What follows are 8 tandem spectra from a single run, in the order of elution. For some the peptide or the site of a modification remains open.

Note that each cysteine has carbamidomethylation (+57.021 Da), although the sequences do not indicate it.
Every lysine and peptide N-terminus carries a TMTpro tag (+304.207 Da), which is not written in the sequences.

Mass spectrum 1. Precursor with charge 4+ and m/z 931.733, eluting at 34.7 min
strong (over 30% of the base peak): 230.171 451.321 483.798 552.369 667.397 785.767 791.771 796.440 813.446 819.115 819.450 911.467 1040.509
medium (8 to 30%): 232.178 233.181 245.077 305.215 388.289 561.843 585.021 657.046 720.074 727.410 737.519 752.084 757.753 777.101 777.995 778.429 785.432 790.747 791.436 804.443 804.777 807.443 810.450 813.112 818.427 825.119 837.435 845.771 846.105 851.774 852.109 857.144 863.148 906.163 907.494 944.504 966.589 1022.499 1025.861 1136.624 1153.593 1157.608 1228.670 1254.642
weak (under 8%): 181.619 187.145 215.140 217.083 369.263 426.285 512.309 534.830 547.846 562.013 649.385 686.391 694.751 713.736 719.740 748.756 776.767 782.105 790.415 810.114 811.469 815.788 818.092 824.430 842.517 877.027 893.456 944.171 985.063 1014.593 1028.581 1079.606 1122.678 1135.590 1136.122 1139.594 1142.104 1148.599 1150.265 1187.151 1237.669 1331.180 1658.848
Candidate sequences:
#1 KNDGVKES[Phospho]SESTNTTIEDEDTK [0.85]
#2 KNDGVKESS[Phospho]ESTNTTIEDEDTK [0.10]
The doubt is over which residue is modified.
Formula: C128[13C]28H260N31[15N]8O61P
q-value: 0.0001
Protein: Calcium/calmodulin-dependent protein kinase type II subunit alpha (Camk2a, P11798)
Protein's organism: Mus musculus
Observed mass: 3722.903 Da
Annotation for the leading candidate:
| m/z | ion |
|---|---|
| 451.321 | y1 |
| 552.369 | y2 |
| 667.397 | y3 |
| 796.440 | y4 |
| 911.467 | y5 |
| 1040.509 | y6 |
| 1153.593 | y7 |
| 1254.642 | y8 |
| 737.519 | b1 |
| 369.263 | b1 2+ |
| 426.285 | b2 2+ |
| 966.589 | b3 |
| 483.798 | b3 2+ |
| 512.309 | b4 2+ |
| 1122.678 | b5 |
| 561.843 | b5 2+ |
| 777.995 | b6 2+ |
| 842.517 | b7 2+ |
| 562.013 | b7 3+ |
| 790.415 | b13 3+ |
| 649.385 | y3-H2O |
| 778.429 | y4-H2O |
| 893.456 | y5-H2O |
| 1022.499 | y6-H2O |
| 1135.590 | y7-H2O |
| 877.027 | b8-H3PO4 2+ |
| 985.063 | b10-H3PO4 2+ |
| 1028.581 | b11-H3PO4 2+ |
| 1136.122 | b13-H3PO4 2+ |
| 187.145 | int(TI-CO) |
| 215.140 | int(TI) |
| 217.083 | int(SE) |
| 245.077 | int(ED) |
| 305.215 | whole tag |
| 790.747 | b13 3+ isotope |
| 1136.624 | b13-H3PO4 2+ isotope |

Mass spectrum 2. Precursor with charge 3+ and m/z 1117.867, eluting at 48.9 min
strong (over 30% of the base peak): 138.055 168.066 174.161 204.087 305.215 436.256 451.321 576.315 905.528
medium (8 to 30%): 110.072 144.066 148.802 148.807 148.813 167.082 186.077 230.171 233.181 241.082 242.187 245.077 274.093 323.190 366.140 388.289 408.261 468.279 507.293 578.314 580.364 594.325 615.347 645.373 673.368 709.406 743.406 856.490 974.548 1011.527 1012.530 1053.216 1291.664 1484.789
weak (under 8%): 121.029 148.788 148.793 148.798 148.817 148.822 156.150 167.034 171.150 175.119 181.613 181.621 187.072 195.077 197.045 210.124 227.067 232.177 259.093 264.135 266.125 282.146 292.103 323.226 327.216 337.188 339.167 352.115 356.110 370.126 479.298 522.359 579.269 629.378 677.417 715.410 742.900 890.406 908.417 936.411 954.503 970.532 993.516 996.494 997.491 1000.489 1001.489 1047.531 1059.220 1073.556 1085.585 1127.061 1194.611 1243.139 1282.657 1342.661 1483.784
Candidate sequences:
#1 MAS[Phospho]PPPSGPPSAAHTPFHQS[Phospho]PVEEK [0.35]
#2 MASPPPS[Phospho]GPPSAAHTPFHQS[Phospho]PVEEK [0.35]
#3 MASPPPSGPPSAAHT[Phospho]PFHQS[Phospho]PVEEK [0.15]
#4 MASPPPSGPPS[Phospho]AAHTPFHQS[Phospho]PVEEK [0.05]
The doubt is over which residue is modified.
Protein: Microtubule-associated protein 1A (Map1a, Q9QYR6)
Protein's organism: Mus musculus
Observed mass: 3350.579 Da
Annotation for the leading candidate:
| m/z | ion |
|---|---|
| 451.321 | y1 |
| 580.364 | y2 |
| 709.406 | y3 |
| 905.528 | y5 |
| 436.256 | b1 |
| 507.293 | b2 |
| 974.548 | y6-H3PO4 |
| 1483.784 | y10-H3PO4 |
| 576.315 | b3-H3PO4 |
| 673.368 | b4-H3PO4 |
| 954.503 | b7-H3PO4 |
| 1011.527 | b8-H3PO4 |
| 408.261 | a1 |
| 479.298 | a2 |
| 264.135 | int(PPS-H2O) |
| 282.146 | int(PPS) |
| 339.167 | int(PPSG) |
| 110.072 | immonium H |
| 305.215 | whole tag |
| 1012.530 | b8-H3PO4 isotope |

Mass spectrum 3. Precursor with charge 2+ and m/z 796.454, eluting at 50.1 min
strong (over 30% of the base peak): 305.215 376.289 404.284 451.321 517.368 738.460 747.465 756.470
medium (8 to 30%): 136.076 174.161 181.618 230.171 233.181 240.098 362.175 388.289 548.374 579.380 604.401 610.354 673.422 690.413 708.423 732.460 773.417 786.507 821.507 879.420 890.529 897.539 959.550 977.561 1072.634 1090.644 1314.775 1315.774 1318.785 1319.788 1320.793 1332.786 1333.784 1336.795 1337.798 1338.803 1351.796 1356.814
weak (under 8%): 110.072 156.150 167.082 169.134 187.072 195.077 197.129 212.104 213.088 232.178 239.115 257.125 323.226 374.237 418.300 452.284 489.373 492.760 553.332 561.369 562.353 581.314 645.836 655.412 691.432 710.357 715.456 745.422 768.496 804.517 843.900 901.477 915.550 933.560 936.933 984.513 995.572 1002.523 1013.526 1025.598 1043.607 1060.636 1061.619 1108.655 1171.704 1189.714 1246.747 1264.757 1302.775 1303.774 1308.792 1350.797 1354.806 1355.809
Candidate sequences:
#1 VISS[Phospho]IEQK [0.99]
Formula: C55[13C]14H121N12[15N]4O23P
Observed mass: 1590.893 Da
Annotation:
| m/z | ion |
|---|---|
| 451.321 | y1 |
| 579.380 | y2 |
| 708.423 | y3 |
| 821.507 | y4 |
| 404.284 | b1 |
| 517.368 | b2 |
| 604.401 | b3 |
| 1013.526 | b6 |
| 561.369 | y2-H2O |
| 562.353 | y2-NH3 |
| 690.413 | y3-H2O |
| 890.529 | y5-H3PO4 |
| 977.561 | y6-H3PO4 |
| 1090.644 | y7-H3PO4 |
| 673.422 | b4-H3PO4 |
| 786.507 | b5-H3PO4 |
| 915.550 | b6-H3PO4 |
| 1043.607 | b7-H3PO4 |
| 376.289 | a1 |
| 489.373 | a2 |
| 747.465 | p-H3PO4 2+ |
| 305.215 | whole tag |

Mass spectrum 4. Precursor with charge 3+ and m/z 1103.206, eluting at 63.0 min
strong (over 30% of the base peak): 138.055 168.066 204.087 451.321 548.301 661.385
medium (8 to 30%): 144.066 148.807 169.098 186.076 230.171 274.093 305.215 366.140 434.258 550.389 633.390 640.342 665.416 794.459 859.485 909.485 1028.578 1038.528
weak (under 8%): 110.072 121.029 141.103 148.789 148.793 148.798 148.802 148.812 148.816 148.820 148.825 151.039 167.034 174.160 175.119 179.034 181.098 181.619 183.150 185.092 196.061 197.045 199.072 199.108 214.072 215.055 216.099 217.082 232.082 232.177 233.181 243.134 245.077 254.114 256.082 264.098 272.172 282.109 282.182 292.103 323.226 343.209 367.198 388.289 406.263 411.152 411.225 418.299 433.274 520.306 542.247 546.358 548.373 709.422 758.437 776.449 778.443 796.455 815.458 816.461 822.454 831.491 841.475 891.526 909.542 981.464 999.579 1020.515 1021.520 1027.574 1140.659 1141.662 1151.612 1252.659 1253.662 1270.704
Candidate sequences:
#1 ENIPTPALES[Phospho]TESSNTTIEDEDVK [0.30]
#2 ENIPTPALESTES[Phospho]SNTTIEDEDVK [0.25]
#3 ENIPTPALESTESS[Phospho]NTTIEDEDVK [0.25]
#4 ENIPTPALEST[Phospho]ESSNTTIEDEDVK [0.10]
The doubt is over which residue is modified.
Protein: Calcium/calmodulin-dependent protein kinase II, delta (Camk2d, F6RWZ9)
Protein's organism: Mus musculus
Observed mass: 3306.596 Da
Annotation for the leading candidate:
| m/z | ion |
|---|---|
| 451.321 | y1 |
| 550.389 | y2 |
| 665.416 | y3 |
| 794.459 | y4 |
| 909.485 | y5 |
| 1038.528 | y6 |
| 1151.612 | y7 |
| 1252.659 | y8 |
| 434.258 | b1 |
| 548.301 | b2 |
| 661.385 | b3 |
| 758.437 | b4 |
| 859.485 | b5 |
| 1027.574 | b7 |
| 1140.659 | b8 |
| 776.449 | y4-H2O |
| 1020.515 | y6-H2O |
| 841.475 | b5-H2O |
| 406.263 | a1 |
| 520.306 | a2 |
| 633.390 | a3 |
| 831.491 | a5 |
| 999.579 | a7 |
| 282.182 | int(PAL) |
| 367.198 | int(PTPA) |
| 411.225 | int(PALE) |
| 305.215 | whole tag |
| 1028.578 | b7 isotope |
| 1141.662 | b8 isotope |
| 1253.662 | y8 isotope |

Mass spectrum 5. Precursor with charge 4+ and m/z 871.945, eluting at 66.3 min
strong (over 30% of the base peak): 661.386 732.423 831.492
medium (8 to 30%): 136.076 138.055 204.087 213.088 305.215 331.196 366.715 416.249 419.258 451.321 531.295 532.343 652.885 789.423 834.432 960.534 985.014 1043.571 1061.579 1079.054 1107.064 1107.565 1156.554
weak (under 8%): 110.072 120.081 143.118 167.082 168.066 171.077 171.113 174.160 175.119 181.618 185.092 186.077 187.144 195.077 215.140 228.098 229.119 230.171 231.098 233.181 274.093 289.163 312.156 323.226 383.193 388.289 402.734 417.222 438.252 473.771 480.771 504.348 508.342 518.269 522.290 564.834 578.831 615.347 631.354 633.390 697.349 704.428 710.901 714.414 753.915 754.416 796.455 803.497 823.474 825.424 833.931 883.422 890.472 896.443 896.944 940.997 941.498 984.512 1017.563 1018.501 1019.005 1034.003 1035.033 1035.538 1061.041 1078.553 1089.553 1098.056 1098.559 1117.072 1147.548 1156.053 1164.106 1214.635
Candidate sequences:
#1 NLEAVETLGSTSTICS[Phospho]DKTGTLTQNR [0.65]
#2 NLEAVETLGSTSTICSDKT[Phospho]GTLTQNR [0.20]
#3 NLEAVETLGSTST[Phospho]ICSDKTGTLTQNR [0.10]
The doubt is over which residue is modified.
Observed mass: 3483.751 Da
Annotation for the leading candidate:
| m/z | ion |
|---|---|
| 175.119 | y1 |
| 289.163 | y2 |
| 417.222 | y3 |
| 518.269 | y4 |
| 631.354 | y5 |
| 789.423 | y7 |
| 890.472 | y8 |
| 1156.053 | y18 2+ |
| 419.258 | b1 |
| 532.343 | b2 |
| 661.386 | b3 |
| 732.423 | b4 |
| 831.492 | b5 |
| 960.534 | b6 |
| 1061.579 | b7 |
| 652.885 | y9-H2O 2+ |
| 753.915 | y11-H3PO4 2+ |
| 833.931 | y12-H3PO4 2+ |
| 940.997 | y14-H3PO4 2+ |
| 984.512 | y15-H3PO4 2+ |
| 1035.033 | y16-H3PO4 2+ |
| 1078.553 | y17-H3PO4 2+ |
| 1107.064 | y18-H3PO4 2+ |
| 1147.548 | y18-NH3 2+ |
| 714.414 | b4-H2O |
| 1043.571 | b7-H2O |
| 504.348 | a2 |
| 633.390 | a3 |
| 704.428 | a4 |
| 803.497 | a5 |
| 143.118 | int(AV-CO) |
| 171.113 | int(AV) |
| 187.144 | int(TL-CO) |
| 213.088 | int(ET-H2O) |
| 215.140 | int(TL) |
| 229.119 | int(VE) |
| 231.098 | int(ET) |
| 305.215 | whole tag |
| 754.416 | y11-H3PO4 2+ isotope |
| 834.432 | y12-H3PO4 2+ isotope |
| 941.498 | y14-H3PO4 2+ isotope |
| 985.014 | y15-H3PO4 2+ isotope |
| 1035.538 | y16-H3PO4 2+ isotope |
| 1156.554 | y18 2+ isotope |

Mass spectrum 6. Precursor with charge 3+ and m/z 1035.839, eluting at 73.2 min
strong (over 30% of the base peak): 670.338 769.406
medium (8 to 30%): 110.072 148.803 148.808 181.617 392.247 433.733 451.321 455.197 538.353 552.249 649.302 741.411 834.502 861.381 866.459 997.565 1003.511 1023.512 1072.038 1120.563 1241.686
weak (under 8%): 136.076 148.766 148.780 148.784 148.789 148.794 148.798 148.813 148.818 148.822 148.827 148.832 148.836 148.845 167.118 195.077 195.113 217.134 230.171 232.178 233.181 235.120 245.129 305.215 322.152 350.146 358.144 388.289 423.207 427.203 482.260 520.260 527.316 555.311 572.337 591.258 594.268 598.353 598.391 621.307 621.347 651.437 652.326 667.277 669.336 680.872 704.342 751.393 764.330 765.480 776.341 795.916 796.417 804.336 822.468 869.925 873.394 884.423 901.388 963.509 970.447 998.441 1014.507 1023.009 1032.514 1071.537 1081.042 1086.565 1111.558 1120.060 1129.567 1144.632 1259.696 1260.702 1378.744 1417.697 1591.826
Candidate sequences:
#1 SYDVPPPPMEPDHPFYS[Phospho]NISK [0.99]
Formula: C127[13C]14H208N27[15N]4O43PS
Protein: Phosphoglycerate mutase 1 (Pgam1, Q9DBJ1)
Protein's organism: Mus musculus
Observed mass: 3104.495 Da
Annotation:
| m/z | ion |
|---|---|
| 451.321 | y1 |
| 538.353 | y2 |
| 651.437 | y3 |
| 765.480 | y4 |
| 392.247 | b1 |
| 555.311 | b2 |
| 670.338 | b3 |
| 769.406 | b4 |
| 866.459 | b5 |
| 963.509 | b6 |
| 1417.697 | b10 |
| 834.502 | y5-H3PO4 |
| 997.565 | y6-H3PO4 |
| 1144.632 | y7-H3PO4 |
| 1241.686 | y8-H3PO4 |
| 621.347 | y8-H3PO4 2+ |
| 1378.744 | y9-H3PO4 |
| 795.916 | y11-H3PO4 2+ |
| 1023.009 | y15-H3PO4 2+ |
| 1071.537 | y16-H3PO4 2+ |
| 1120.060 | y17-H3PO4 2+ |
| 652.326 | b3-H2O |
| 751.393 | b4-H2O |
| 527.316 | a2 |
| 741.411 | a4 |
| 167.118 | int(PP-CO) |
| 195.113 | int(PP) |
| 217.134 | int(PF-CO) |
| 235.120 | int(HP) |
| 245.129 | int(PF) |
| 350.146 | int(PDH) |
| 358.144 | int(PME) |
| 423.207 | int(PPPM) |
| 455.197 | int(PPME) |
| 520.260 | int(PPPPM) |
| 552.249 | int(PPPME) |
| 594.268 | int(PDHPF) |
| 649.302 | int(PPPPME) |
| 667.277 | int(PPMEPD) |
| 110.072 | immonium H |
| 136.076 | immonium Y |
| 305.215 | whole tag |
| 796.417 | y11-H3PO4 2+ isotope |
| 1023.512 | y15-H3PO4 2+ isotope |

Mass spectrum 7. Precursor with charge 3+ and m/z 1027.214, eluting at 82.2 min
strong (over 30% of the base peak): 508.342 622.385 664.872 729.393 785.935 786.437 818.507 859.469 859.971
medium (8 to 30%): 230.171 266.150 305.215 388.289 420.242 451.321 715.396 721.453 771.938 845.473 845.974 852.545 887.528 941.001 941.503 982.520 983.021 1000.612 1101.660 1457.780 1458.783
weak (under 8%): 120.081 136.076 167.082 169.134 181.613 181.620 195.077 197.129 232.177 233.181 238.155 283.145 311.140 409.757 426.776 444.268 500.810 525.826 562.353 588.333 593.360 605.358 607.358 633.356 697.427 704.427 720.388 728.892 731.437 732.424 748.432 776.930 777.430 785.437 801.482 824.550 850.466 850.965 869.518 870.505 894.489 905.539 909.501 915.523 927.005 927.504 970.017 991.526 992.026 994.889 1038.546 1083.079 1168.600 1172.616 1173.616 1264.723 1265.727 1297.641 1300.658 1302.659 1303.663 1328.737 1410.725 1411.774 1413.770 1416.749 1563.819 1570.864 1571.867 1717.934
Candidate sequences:
#1 DKPTYDEIFYTLS[Phospho]PVNGK [0.99]
Formula: C120[13C]21H219N24[15N]6O43P
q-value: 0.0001
Protein: EH domain-containing protein 1 (Ehd1, Q9WVK4)
Protein's organism: Mus musculus
Observed mass: 3078.620 Da
Annotation:
| m/z | ion |
|---|---|
| 451.321 | y1 |
| 508.342 | y2 |
| 622.385 | y3 |
| 721.453 | y4 |
| 818.507 | y5 |
| 409.757 | y5 2+ |
| 420.242 | b1 |
| 852.545 | b2 |
| 426.776 | b2 2+ |
| 525.826 | b4 2+ |
| 607.358 | b5 2+ |
| 1328.737 | b6 |
| 664.872 | b6 2+ |
| 1457.780 | b7 |
| 729.393 | b7 2+ |
| 1570.864 | b8 |
| 785.935 | b8 2+ |
| 1717.934 | b9 |
| 859.469 | b9 2+ |
| 941.001 | b10 2+ |
| 991.526 | b11 2+ |
| 605.358 | y3-NH3 |
| 704.427 | y4-NH3 |
| 801.482 | y5-NH3 |
| 887.528 | y6-H3PO4 |
| 444.268 | y6-H3PO4 2+ |
| 1000.612 | y7-H3PO4 |
| 500.810 | y7-H3PO4 2+ |
| 1101.660 | y8-H3PO4 |
| 1264.723 | y9-H3PO4 |
| 720.388 | b7-H2O 2+ |
| 776.930 | b8-H2O 2+ |
| 850.466 | b9-H2O 2+ |
| 982.520 | b11-H2O 2+ |
| 824.550 | a2 |
| 169.134 | int(PV-CO) |
| 197.129 | int(PV) |
| 283.145 | int(FY-CO) |
| 311.140 | int(FY) |
| 120.081 | immonium F |
| 136.076 | immonium Y |
| 305.215 | whole tag |
| 777.430 | b8-H2O 2+ isotope |
| 786.437 | b8 2+ isotope |
| 850.965 | b9-H2O 2+ isotope |
| 859.971 | b9 2+ isotope |
| 941.503 | b10 2+ isotope |
| 983.021 | b11-H2O 2+ isotope |
| 992.026 | b11 2+ isotope |
| 1265.727 | y9-H3PO4 isotope |
| 1458.783 | b7 isotope |
| 1571.867 | b8 isotope |

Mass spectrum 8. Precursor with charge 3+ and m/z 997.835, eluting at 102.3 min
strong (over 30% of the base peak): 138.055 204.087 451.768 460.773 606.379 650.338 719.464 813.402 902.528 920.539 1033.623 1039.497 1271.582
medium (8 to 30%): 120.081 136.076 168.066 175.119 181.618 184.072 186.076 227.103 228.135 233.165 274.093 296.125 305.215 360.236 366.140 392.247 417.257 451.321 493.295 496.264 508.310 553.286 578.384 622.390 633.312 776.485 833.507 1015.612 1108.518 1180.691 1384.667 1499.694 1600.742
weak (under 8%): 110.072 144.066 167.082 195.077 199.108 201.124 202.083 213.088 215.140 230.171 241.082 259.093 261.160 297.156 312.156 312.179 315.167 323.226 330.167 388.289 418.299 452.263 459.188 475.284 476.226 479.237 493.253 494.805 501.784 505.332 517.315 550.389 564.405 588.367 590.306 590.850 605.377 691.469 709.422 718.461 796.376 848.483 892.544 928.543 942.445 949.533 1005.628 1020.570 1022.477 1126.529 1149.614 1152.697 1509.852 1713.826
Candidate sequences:
#1 STLINSLFLTDLYS[Phospho]PEYPGPSHR [0.99]
Formula: C127[13C]7H205N30[15N]2O43P
Protein: Septin-7 (Septin7, O55131)
Protein's organism: Mus musculus
Observed mass: 2990.483 Da
Annotation:
| m/z | ion |
|---|---|
| 175.119 | y1 |
| 312.179 | y2 |
| 496.264 | y4 |
| 553.286 | y5 |
| 650.338 | y6 |
| 813.402 | y7 |
| 942.445 | y8 |
| 1039.497 | y9 |
| 392.247 | b1 |
| 493.295 | b2 |
| 606.379 | b3 |
| 719.464 | b4 |
| 833.507 | b5 |
| 920.539 | b6 |
| 1033.623 | b7 |
| 1180.691 | b8 |
| 1509.852 | b11 |
| 479.237 | y4-NH3 |
| 633.312 | y6-NH3 |
| 796.376 | y7-NH3 |
| 1022.477 | y9-NH3 |
| 1108.518 | y10-H3PO4 |
| 1271.582 | y11-H3PO4 |
| 1384.667 | y12-H3PO4 |
| 1499.694 | y13-H3PO4 |
| 1600.742 | y14-H3PO4 |
| 1713.826 | y15-H3PO4 |
| 475.284 | b2-H2O |
| 588.367 | b3-H2O |
| 902.528 | b6-H2O |
| 1015.612 | b7-H2O |
| 578.384 | a3 |
| 691.469 | a4 |
| 892.544 | a6 |
| 1005.628 | a7 |
| 1152.697 | a8 |
| 184.072 | int(NS-H2O) |
| 199.108 | int(PE-CO) |
| 201.124 | int(SL) |
| 202.083 | int(NS) |
| 215.140 | int(TL) |
| 227.103 | int(PE) |
| 228.135 | int(IN) |
| 233.165 | int(LF-CO) |
| 261.160 | int(LF) |
| 297.156 | int(INS-H2O) |
| 312.156 | int(LTD-H2O) |
| 315.167 | int(INS) |
| 330.167 | int(LTD) |
| 476.226 | int(PGPSH) |
| 110.072 | immonium H |
| 120.081 | immonium F |
| 136.076 | immonium Y |
| 305.215 | whole tag |

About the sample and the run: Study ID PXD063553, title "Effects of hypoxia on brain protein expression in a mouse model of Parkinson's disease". The sample material stems from Mus musculus. Sample conditions: strain: C57BL/6J; material: substantia nigra; extract: phosphopeptide enrichment (Fe-NTA); method: TMTpro multiplex, Orbitrap LC-MS/MS; mixed conditions: alpha-synuclein monomer or preformed fibril injection, normoxia (21% oxygen) or hypoxia (11% oxygen). Peptides were generated by digestion with trypsin. Dissociation method: HCD.